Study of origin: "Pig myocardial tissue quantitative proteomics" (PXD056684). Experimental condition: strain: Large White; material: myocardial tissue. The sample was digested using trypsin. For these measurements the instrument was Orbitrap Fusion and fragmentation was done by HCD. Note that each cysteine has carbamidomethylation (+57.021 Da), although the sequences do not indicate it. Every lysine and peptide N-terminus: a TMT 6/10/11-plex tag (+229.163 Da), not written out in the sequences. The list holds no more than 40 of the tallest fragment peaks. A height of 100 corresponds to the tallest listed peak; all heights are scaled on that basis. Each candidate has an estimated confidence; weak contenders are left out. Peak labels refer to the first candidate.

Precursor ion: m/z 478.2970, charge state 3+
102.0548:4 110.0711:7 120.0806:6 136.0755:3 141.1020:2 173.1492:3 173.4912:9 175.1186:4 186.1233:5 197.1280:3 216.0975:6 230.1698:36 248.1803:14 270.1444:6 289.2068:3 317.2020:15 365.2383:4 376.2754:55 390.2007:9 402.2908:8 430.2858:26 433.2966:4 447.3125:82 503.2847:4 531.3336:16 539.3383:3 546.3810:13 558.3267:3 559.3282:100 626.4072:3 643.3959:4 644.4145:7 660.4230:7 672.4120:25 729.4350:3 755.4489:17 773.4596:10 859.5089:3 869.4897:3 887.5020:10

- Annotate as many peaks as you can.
  * 102.05 = immonium E
* 216.10 = int. TN
* 230.17 = tag ion
* 289.21 = a1
* 317.20 = b1
* 376.28 = y1
* 402.29 = a2
* 430.29 = b2
* 447.31 = y2
* 531.33 = a3
* 546.38 = y3
* 559.33 = b3
* 643.40 = y4-NH3
* 644.41 = a4
* 660.42 = y4
* 672.41 = b4
* 755.45 = b5-H2O
* 773.46 = b5
* 859.51 = a6
* 869.49 = b6-H2O
* 887.50 = b6

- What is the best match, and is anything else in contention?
  1) SLEITNVAK | 99%